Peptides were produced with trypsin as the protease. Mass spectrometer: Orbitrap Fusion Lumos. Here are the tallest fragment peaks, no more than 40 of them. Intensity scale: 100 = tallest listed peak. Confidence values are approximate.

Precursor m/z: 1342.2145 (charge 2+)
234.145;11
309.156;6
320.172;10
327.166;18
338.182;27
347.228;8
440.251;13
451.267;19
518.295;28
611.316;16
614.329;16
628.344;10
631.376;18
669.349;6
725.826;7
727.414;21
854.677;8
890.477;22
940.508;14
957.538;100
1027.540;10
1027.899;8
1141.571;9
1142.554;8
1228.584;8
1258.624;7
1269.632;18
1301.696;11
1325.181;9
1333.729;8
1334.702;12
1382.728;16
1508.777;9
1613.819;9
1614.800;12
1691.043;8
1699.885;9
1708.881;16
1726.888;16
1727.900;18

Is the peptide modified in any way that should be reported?
None to report.

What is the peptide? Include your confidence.
VTHLYLYHNQLSGSIPTQIGNLSK
Confidence: near certain

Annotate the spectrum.
y2 = 234.145 | internal-PTQ-H2O = 309.156 | b3-H2O = 320.172 | internal-PTQ = 327.166 | b3 = 338.182 | y3 = 347.228 | internal-IPTQ = 440.251 | b4 = 451.267 | y5 = 518.295 | internal-PTQIGN = 611.316 | b5 = 614.329 | y6 = 631.376 | b6 = 727.414 | b7 = 890.477 | y9-NH3 = 940.508 | y9 = 957.538 | b8 = 1027.540 | b9 = 1141.571 | b10 = 1269.632 | y13 = 1301.696 | b11 = 1382.728 | b13-H2O = 1508.777 | b14 = 1613.819 | b15-H2O = 1708.881 | b15 = 1726.888 | b15 M+1 = 1727.900